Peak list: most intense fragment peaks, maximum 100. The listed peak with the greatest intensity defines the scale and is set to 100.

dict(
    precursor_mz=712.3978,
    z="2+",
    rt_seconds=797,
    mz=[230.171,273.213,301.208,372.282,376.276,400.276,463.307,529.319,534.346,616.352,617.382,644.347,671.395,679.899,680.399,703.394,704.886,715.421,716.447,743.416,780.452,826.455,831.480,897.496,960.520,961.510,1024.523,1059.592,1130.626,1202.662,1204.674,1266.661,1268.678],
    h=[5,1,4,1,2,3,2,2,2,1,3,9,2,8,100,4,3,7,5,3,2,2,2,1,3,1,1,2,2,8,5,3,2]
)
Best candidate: (tmt)-AVEDVM(ox)ASK(tmt) (99%)
Molecular formula: C55[13C]8H108N12[15N]2O20S | Precursor mass error: +1.1 ppm | Matched intensity: 83% | Taxon: Chlamydomonas reinhardtii | Precursor neutral mass: 1422.781 Da | Residues the ladder does not order: none
Explained peaks: 230.17: intact tag; 273.21: a1; 301.21: b1; 372.28: a2; 376.28: y1; 400.28: b2; 463.31: y2; 529.32: b3; 534.35: y3; 616.35: a4; 617.38: y4-CH4SO; 644.35: b4; 680.40: precursor-CH4SO++; 703.39: precursor-H2O++; 715.42: a5; 716.45: y5-CH4SO; 743.42: b5; 780.45: y5; 826.46: b6-CH4SO; 831.48: y6-CH4SO; 897.50: b7-CH4SO; 960.52: y7-CH4SO; 1024.52: y7; 1059.59: y8-CH4SO

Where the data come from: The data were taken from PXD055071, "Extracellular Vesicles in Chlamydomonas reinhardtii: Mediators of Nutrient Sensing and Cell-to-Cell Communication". Biological source: Chlamydomonas reinhardtii. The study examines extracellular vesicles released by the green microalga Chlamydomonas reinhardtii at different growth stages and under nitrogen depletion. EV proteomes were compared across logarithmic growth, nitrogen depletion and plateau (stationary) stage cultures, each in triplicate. Experimental condition: material: extracellular vesicles from culture medium. Digestion enzyme: trypsin. Precursors were fragmented using HCD; instrument: Orbitrap Fusion.